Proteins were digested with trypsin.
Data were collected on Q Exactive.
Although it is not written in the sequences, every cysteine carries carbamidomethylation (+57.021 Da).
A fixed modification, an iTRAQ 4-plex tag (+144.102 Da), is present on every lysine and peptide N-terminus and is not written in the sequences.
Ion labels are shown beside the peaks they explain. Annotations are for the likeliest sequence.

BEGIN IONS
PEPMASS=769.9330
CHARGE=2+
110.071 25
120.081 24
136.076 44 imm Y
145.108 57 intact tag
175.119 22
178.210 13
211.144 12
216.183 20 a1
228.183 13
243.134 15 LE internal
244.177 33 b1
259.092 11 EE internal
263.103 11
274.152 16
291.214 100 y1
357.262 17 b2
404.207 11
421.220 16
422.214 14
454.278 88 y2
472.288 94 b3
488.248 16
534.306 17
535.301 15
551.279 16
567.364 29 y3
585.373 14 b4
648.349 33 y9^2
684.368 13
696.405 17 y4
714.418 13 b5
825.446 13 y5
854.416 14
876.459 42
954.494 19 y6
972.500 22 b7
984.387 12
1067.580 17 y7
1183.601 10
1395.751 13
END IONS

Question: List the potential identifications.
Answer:
1. VLDLEEEIYK	0.99

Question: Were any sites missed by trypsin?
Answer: No site was missed.

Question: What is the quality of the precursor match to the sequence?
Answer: Theoretical m/z = 769.9314, thus error = +2.0 ppm.

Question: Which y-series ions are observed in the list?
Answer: y1, y2, y3, y4, y5, y6, y7 and y9.

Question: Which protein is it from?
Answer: Cilia- and flagella- associated protein 210 (Cfap210, A0JLY1), residues 115 to 124.